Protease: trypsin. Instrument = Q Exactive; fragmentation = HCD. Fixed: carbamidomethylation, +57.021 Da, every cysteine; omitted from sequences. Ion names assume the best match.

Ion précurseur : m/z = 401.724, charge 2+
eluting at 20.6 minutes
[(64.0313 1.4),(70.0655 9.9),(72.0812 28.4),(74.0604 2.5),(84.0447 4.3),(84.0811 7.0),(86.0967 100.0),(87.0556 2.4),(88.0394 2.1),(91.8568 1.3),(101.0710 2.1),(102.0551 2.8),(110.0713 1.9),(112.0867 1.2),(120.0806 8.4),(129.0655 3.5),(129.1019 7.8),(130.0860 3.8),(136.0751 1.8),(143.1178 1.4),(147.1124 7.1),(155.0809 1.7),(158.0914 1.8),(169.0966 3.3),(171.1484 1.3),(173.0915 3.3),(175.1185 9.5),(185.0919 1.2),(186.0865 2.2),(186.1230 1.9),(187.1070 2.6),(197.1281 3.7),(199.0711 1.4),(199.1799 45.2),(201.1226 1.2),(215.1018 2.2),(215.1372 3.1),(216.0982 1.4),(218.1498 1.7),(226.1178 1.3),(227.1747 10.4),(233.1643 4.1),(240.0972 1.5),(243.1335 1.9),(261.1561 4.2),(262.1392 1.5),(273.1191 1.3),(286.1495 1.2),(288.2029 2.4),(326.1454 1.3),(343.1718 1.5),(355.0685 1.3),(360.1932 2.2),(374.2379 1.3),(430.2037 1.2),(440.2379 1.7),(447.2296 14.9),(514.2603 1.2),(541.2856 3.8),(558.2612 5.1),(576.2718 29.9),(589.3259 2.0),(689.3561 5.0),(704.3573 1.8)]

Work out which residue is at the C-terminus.
Arginine, R.

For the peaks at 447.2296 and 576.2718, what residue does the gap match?
The separation is 129.0422, consistent with glutamate (E) at residue mass 129.0426.

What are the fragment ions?
84.0447 imm. E-H2O; 86.0967 imm. L/I; 101.0710 imm. Q; 102.0551 imm. E; 112.0867 imm. R-NH3; 158.0914 y1-NH3; 175.1185 y1; 186.0865 internal GQ; 199.1799 a2; 215.1372 internal LE-CO; 227.1747 b2; 243.1335 internal LE; 273.1191 internal SGQ; 286.1495 y2-NH3; 343.1718 y3-NH3; 430.2037 y4-NH3; 447.2296 y4; 558.2612 y5-H2O; 576.2718 y5; 689.3561 y6

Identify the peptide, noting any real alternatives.
LLESGQR [very strong, 99%]

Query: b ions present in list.
b2.

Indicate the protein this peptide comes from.
Obg-like ATPase 1 (OLA1, P38219), residues 196 to 202.

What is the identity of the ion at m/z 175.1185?
At m/z 175.1185 the ion is y1, which denotes the last residue (R), charge 1+.

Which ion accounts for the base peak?
At m/z 86.0967: imm. L/I, corresponding to the immonium ion of leucine or isoleucine.